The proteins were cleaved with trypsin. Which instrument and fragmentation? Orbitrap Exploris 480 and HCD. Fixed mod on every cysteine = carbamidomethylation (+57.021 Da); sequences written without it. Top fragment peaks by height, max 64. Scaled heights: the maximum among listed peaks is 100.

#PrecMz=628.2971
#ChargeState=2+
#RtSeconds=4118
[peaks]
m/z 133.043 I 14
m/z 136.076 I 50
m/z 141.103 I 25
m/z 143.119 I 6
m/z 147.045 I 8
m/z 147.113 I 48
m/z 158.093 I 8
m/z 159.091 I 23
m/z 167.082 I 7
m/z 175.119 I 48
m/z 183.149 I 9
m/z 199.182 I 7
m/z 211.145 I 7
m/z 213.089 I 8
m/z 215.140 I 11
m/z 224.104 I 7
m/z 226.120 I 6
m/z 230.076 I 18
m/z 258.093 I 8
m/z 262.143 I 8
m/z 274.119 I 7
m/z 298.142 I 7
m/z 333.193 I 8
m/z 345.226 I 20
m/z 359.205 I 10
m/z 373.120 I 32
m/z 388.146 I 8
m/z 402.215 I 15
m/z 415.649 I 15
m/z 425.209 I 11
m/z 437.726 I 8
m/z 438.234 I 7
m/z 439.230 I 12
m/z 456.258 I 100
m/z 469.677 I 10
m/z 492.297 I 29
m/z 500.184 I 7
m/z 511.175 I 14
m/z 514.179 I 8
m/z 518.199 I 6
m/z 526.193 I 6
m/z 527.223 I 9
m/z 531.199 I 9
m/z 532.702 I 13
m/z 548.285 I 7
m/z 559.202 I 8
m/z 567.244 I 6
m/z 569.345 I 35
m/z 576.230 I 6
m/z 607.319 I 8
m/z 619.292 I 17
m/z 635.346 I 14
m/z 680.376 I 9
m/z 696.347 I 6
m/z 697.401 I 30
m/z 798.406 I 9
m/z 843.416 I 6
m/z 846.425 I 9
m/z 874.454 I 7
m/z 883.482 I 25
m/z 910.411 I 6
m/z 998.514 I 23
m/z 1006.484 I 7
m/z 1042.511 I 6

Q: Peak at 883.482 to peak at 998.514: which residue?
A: The spacing comes out at 115.032. That corresponds to aspartate (D), residue mass 115.027.

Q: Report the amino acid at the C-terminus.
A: Arginine, written R.

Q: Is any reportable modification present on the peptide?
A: No.

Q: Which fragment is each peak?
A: 133.043 -> a1; 158.093 -> y1-NH3; 159.091 -> W immonium; 175.119 -> y1; 183.149 -> int(LP-CO); 211.145 -> int(LP); 213.089 -> int(PD); 258.093 -> b2; 359.205 -> y3; 373.120 -> b3; 439.230 -> y4-NH3; 456.258 -> y4; 548.285 -> y9^2; 559.202 -> b4; 569.345 -> y5; 619.292 -> p-H2O^2; 680.376 -> y6-NH3; 697.401 -> y6; 883.482 -> y7; 998.514 -> y8

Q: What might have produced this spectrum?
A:
1. CPDWQLPPSR, firm

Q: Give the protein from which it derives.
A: Lysozyme (A0A8R2C9T3), residues 141 to 150.

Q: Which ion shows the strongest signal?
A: m/z 456.258 is identified as y4, representing the last 4 residues (PPSR), charge 1+.

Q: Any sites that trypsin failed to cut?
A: No, none.